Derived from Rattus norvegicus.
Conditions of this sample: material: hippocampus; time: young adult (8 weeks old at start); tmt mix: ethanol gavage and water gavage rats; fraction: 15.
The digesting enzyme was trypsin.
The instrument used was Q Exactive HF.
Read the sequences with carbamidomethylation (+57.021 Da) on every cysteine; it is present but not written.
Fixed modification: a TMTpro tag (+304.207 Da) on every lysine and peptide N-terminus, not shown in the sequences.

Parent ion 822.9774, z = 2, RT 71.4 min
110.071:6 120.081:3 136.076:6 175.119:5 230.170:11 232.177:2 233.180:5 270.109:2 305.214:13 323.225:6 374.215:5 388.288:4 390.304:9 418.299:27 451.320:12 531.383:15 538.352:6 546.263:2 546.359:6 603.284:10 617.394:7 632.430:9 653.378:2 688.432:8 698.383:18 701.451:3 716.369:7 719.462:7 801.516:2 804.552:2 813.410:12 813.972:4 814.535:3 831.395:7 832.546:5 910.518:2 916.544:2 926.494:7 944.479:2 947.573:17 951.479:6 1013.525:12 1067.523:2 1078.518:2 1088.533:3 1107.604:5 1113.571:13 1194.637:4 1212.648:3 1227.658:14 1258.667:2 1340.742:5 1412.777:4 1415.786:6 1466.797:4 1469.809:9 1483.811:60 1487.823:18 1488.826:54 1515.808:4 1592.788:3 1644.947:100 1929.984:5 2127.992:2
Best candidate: LLTSLDCSK - 99%
Modifications: only the fixed ones; Chemical formula: C59[13C]14H127N13[15N]4O22S; Calculated mass: 1643.9413 Da; Matched intensity: 49%; Protein's organism: Rattus norvegicus
Peaks accounted for: {"1644.95": "precursor", "418.30": "b1", "698.38": "y3", "947.57": "b6", "531.38": "b2", "1227.66": "y8", "305.21": "intact tag", "813.41": "y4", "451.32": "y1", "1013.53": "y6", "390.30": "a1", "632.43": "b3", "719.46": "b4", "926.49": "y5", "538.35": "y2", "1107.60": "b7", "832.55": "b5", "1194.64": "b8", "813.97": "precursor-H2O^2", "814.54": "b5-H2O", "701.45": "b4-H2O", "804.55": "a5"}